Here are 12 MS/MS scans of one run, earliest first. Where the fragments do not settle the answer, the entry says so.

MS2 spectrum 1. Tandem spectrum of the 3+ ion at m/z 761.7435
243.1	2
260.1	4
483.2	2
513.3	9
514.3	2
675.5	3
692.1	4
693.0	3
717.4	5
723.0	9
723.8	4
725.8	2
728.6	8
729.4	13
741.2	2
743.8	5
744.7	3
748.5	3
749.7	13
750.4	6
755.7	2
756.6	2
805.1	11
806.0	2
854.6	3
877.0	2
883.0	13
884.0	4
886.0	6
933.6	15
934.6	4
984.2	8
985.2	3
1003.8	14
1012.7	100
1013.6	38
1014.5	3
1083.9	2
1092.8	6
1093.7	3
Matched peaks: 513.3 (y(4)); 729.4 (y(6)); 692.1 (y(13)++); 748.5 (y(14)++); 805.1 (y(15)++); 854.6 (y(16)++); 883.0 (y(17)++); 933.6 (y(18)++); 984.2 (y(19)++); 1012.7 (y(20)++); 1092.8 (y(21)++); 260.1 (b(2)); 749.7 (b(15)++); 886.0 (b(18)++); 1003.8 (y(20)-H2O++); 723.0 (y(21)-H2O+++); 514.3 (y(4) 13C)
Shortlist:
  VC[Carbamidomethyl]GTTGVILSAHTSLGTDPIRK (very strong)
Elemental formula: C97H167N29O32S
Organism: Eubacterium limosum

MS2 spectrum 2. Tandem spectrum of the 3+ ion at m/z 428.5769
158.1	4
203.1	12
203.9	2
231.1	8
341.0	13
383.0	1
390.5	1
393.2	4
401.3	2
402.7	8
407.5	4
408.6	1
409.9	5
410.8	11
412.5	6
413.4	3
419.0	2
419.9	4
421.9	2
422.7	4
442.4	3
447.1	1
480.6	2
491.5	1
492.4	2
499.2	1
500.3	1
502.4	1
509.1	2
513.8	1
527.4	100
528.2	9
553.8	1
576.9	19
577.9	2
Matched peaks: 442.4 (y(8)++); 527.4 (y(10)++); 576.9 (y(11)++); 231.1 (b(2)); 341.0 (b(7)-H2O++); 203.1 (a(2)); 422.7 (precursor-H2O+++)
Shortlist:
  MVGIVVVSHSQK (strong)
Elemental formula: C56H98N16O16S
Organism: Eubacterium limosum

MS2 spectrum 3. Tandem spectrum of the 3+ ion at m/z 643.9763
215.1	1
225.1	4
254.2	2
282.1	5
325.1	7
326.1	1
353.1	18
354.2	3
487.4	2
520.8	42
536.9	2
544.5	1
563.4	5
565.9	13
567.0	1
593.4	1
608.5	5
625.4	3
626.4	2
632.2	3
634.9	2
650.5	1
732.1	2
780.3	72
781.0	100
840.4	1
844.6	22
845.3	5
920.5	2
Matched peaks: 487.4 (y(8)++); 536.9 (y(9)++); 780.3 (y(13)++); 520.8 (y(13)+++); 844.6 (y(15)++); 563.4 (y(15)+++); 225.1 (b(2)-H2O); 282.1 (b(3)-H2O); 353.1 (b(4)-H2O); 354.2 (b(4)-H2O 13C)
Shortlist:
  EIGAPYNLVC[Carbamidomethyl]DVHETGR (strong)
Elemental formula: C82H128N24O28S
Organism: Eubacterium limosum

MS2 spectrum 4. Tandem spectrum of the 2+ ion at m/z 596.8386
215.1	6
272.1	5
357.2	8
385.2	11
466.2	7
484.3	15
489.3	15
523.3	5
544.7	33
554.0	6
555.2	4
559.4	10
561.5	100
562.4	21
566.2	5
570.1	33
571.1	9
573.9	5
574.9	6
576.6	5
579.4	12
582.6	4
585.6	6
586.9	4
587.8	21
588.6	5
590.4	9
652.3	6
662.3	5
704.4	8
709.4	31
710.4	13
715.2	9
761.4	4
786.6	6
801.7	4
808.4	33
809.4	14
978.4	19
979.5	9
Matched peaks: 489.3 (y(5)); 652.3 (y(6)); 709.4 (y(7)); 808.4 (y(8)); 978.4 (y(10)); 272.1 (b(3)); 385.2 (b(4)); 484.3 (b(5)); 704.4 (b(7)); 761.4 (b(8)); 466.2 (b(5)-H2O); 523.3 (b(6)-H2O); 357.2 (a(4)); 587.8 (precursor-H2O++); 710.4 (y(7) 13C); 809.4 (y(8) 13C); 979.5 (y(10) 13C)
Shortlist:
  TLGIVGYGSIGR (very strong)
Elemental formula: C53H89N15O16

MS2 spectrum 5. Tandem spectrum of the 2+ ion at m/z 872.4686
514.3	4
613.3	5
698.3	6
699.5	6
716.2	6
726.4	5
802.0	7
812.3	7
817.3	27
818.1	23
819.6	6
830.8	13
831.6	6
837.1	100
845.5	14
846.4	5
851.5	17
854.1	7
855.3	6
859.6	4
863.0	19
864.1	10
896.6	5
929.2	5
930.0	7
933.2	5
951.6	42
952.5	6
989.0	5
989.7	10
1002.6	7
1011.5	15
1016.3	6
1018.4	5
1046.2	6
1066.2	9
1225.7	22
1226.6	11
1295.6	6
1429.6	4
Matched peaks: 514.3 (y(5)); 613.3 (y(6)); 726.4 (y(7)); 896.6 (y(9)); 1011.5 (y(10)); 1295.6 (y(13)); 1018.4 (b(10)); 1429.6 (b(14)); 716.2 (b(7)-NH3)
Shortlist:
  GYEVGNIDAVIVAQAPK (strong)
Elemental formula: C78H126N20O25
Organism: Eubacterium limosum

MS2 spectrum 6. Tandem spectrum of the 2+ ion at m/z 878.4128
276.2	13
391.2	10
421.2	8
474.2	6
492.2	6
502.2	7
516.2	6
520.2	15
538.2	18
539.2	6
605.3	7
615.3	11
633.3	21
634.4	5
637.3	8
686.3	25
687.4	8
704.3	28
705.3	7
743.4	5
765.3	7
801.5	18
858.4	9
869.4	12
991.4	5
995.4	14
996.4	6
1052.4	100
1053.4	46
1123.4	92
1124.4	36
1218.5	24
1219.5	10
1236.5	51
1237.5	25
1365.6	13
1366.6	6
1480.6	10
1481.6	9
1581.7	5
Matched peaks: 276.2 (y(2)); 391.2 (y(3)); 538.2 (y(4)); 637.3 (y(5)); 765.3 (y(6)); 995.4 (y(8)); 1052.4 (y(9)); 1123.4 (y(10)); 1236.5 (y(11)); 421.2 (b(4)); 520.2 (b(5)); 633.3 (b(6)); 704.3 (b(7)); 991.4 (b(10)); 1218.5 (b(12)); 1365.6 (b(13)); 1480.6 (b(14)); 1581.7 (b(15)); 502.2 (b(5)-H2O); 615.3 (b(6)-H2O); 686.3 (b(7)-H2O); 743.4 (b(8)-H2O); 858.4 (b(9)-H2O); 492.2 (a(5)); 605.3 (a(6)); 869.4 (precursor-H2O++); 539.2 (y(4) 13C); 634.4 (b(6) 13C); 687.4 (b(7)-H2O 13C); 705.3 (b(7) 13C); 996.4 (y(8) 13C); 1053.4 (y(9) 13C); 1124.4 (y(10) 13C); 1237.5 (y(11) 13C); 1366.6 (b(13) 13C); 1481.6 (b(14) 13C)
Shortlist:
  TGFDVIAGDDQVFDTR (very strong)
Elemental formula: C76H114N20O28

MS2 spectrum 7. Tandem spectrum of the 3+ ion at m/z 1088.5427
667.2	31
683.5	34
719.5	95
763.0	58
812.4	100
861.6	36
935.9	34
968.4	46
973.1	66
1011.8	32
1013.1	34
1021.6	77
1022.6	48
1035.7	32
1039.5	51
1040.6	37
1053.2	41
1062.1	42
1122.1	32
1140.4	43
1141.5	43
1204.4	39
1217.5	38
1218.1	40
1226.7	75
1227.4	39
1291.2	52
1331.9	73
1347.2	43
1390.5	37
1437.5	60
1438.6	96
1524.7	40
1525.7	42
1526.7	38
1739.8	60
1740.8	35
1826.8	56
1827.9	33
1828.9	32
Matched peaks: 667.2 (y(5)); 968.4 (y(8)); 1039.5 (y(9)); 1140.4 (y(10)); 1437.5 (y(13)); 719.5 (y(13)++); 1524.7 (y(14)); 763.0 (y(14)++); 1021.6 (y(19)++); 1226.7 (y(23)++); 1291.2 (y(24)++); 683.5 (b(6)); 812.4 (b(7)); 1438.6 (b(13)); 1739.8 (b(16)); 1826.8 (b(17)); 861.6 (b(16)-H2O++); 1040.6 (y(9) 13C); 1740.8 (b(16) 13C); 1827.9 (b(17) 13C)
Shortlist:
  IVEVLEEPISITDETASPSLTAEDGSIEYR (strong)
Elemental formula: C141H227N33O55

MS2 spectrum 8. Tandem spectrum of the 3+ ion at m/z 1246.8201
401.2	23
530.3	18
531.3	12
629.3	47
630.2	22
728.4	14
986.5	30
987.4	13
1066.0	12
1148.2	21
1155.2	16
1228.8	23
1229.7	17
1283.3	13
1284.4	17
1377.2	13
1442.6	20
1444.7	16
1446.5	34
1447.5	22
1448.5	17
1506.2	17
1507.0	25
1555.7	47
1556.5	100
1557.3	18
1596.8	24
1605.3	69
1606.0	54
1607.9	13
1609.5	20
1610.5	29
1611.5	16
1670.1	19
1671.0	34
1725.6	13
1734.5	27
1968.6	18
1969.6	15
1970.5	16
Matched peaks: 401.2 (y(3)); 530.3 (y(4)); 629.3 (y(5)); 728.4 (y(6)); 986.5 (y(8)); 1444.7 (y(12)); 1228.8 (y(19)++); 1283.3 (b(11)); 1446.5 (b(12)); 1609.5 (b(13)); 1968.6 (b(16)); 1148.2 (b(18)++); 1377.2 (b(22)++); 1506.2 (b(24)++); 1555.7 (b(25)++); 1605.3 (b(26)++); 1670.1 (b(27)++); 1734.5 (b(28)++); 1725.6 (b(28)-H2O++ or b(28)-NH3++); 630.2 (y(5) 13C); 987.4 (y(8) 13C); 1447.5 (b(12) 13C); 1969.6 (b(16) 13C)
Shortlist:
  VFGMEMDDDDQYYDDEYYDDEVEEVVEEPR (strong)
Elemental formula: C160H220N34O66S2
Organism: Eubacterium limosum

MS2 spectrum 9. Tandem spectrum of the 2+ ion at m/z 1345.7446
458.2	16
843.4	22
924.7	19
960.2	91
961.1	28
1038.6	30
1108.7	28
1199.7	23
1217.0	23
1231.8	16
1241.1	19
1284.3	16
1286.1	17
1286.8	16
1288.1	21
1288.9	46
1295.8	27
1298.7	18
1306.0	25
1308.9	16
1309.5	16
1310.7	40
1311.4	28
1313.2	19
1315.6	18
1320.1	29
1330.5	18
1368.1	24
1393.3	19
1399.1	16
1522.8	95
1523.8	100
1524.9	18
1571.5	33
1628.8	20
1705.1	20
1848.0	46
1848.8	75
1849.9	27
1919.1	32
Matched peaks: 458.2 (y(4)); 1038.6 (y(9)); 1295.8 (y(11)); 1522.8 (y(13)); 1848.0 (y(16)); 924.7 (y(16)++); 1919.1 (y(17)); 960.2 (y(17)++); 1231.8 (y(22)++); 1288.1 (y(23)++); 843.4 (b(8)); 1523.8 (y(13) 13C)
Shortlist:
  DLLVESDAPLDVQAWVLRPDVVIK (weak)
  DLLVESDAPLDVQAWVLRPDVVLK (weak)
These differ only by I and L, which have the same mass.

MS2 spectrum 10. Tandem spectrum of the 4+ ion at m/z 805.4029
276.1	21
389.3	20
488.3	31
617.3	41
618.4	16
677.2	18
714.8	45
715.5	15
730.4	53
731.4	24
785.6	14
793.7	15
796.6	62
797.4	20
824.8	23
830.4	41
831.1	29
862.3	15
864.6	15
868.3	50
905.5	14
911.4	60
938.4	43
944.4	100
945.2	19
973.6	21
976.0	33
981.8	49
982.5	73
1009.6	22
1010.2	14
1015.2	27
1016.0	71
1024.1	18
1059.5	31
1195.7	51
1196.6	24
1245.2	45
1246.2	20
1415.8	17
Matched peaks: 276.1 (y(2)); 389.3 (y(3)); 488.3 (y(4)); 617.3 (y(5)); 730.4 (y(6)); 1059.5 (y(9)); 785.6 (b(14)++); 864.6 (b(16)++); 973.6 (b(18)++); 1024.1 (b(19)++); 1195.7 (b(22)++); 797.4 (b(22)+++); 1245.2 (b(23)++); 830.4 (b(23)+++); 868.3 (b(24)+++); 1415.8 (b(26)++); 981.8 (b(27)+++); 1015.2 (b(19)-H2O++); 944.4 (y(8) or b(26)+++); 618.4 (y(5) 13C); 731.4 (y(6) 13C)
Shortlist:
  EVLAGHKEDAEIYNSASMTLDDVIEVITR (strong)
Elemental formula: C138H224N36O50S
Organism: Eubacterium limosum

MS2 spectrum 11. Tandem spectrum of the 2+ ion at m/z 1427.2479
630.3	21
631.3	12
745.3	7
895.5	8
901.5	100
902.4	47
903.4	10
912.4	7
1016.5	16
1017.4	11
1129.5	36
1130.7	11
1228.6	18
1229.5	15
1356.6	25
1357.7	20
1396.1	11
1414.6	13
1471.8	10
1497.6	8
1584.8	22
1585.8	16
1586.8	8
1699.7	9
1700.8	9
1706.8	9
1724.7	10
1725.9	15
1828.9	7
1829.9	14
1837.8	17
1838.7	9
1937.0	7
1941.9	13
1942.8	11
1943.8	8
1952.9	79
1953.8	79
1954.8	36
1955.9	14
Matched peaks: 630.3 (y(5)); 745.3 (y(6)); 901.5 (y(8)); 1016.5 (y(9)); 1129.5 (y(10)); 1228.6 (y(11)); 1356.6 (y(12)); 1471.8 (y(13)); 1584.8 (y(14)); 1699.7 (y(15)); 1828.9 (y(16)); 1941.9 (y(17)); 912.4 (b(9)); 1497.6 (b(14)); 1724.7 (b(16)); 1837.8 (b(17)); 1952.9 (b(18)); 895.5 (b(9)-NH3); 1706.8 (b(16)-H2O); 902.4 (y(8) 13C); 1017.4 (y(9) 13C); 1130.7 (y(10) 13C); 1229.5 (y(11) 13C); 1357.7 (y(12) 13C); 1585.8 (y(14) 13C); 1700.8 (y(15) 13C); 1838.7 (b(17) 13C); 1942.8 (y(17) 13C); 1953.8 (b(18) 13C)
Shortlist:
  ALNALNSEVLEDLDKVIDGVDLDNIR (strong)
Elemental formula: C122H205N33O45
Organism: Eubacterium limosum

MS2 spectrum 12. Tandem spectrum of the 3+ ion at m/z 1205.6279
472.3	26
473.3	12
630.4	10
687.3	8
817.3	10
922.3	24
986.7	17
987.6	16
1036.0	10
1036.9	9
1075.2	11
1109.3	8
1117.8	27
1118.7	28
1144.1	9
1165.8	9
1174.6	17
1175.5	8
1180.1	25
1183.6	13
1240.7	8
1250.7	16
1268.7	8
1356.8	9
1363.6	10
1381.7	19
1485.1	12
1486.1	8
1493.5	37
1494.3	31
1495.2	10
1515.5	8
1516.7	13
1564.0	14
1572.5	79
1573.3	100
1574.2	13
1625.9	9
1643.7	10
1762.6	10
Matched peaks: 472.3 (y(4)); 1356.8 (y(13)); 922.3 (y(17)++); 986.7 (y(18)++); 1036.0 (y(19)++); 1117.8 (y(20)++); 1174.6 (y(21)++); 1493.5 (y(27)++); 630.4 (b(6)); 1268.7 (b(12)); 1381.7 (b(13)); 1643.7 (b(15)); 1515.5 (b(28)++); 1572.5 (b(29)++); 1250.7 (b(12)-H2O); 1363.6 (b(13)-H2O); 1625.9 (b(15)-H2O); 1240.7 (a(12)); 1516.7 (a(14))
Shortlist:
  GNLMTIPIEDAIIYVEPIYIQASAGENNLPEVK (strong)
Elemental formula: C163H260N38O52S

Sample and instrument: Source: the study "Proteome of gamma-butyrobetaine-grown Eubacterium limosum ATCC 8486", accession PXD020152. Sample source (organism): Eubacterium limosum. Cells lysed (RIPA, urea/thiourea), TCA precipitated, reduced, alkylated, trypsin digested; online 2D LC (high-pH C18 in 8 fractions, then low-pH C18) on Orbitrap Fusion, data-dependent MS/MS. Sample details: strain: ATCC 8486; genome: CP019962.1; material: cells; treatment: gamma-butyrobetaine as growth substrate; dose: 50 mM; medium: defined anaerobic low salt medium. Enzymatic digestion was performed using trypsin. Acquisition instrument: Orbitrap Fusion. Fragments were measured at unit resolution, so match them within 0.5 m/z.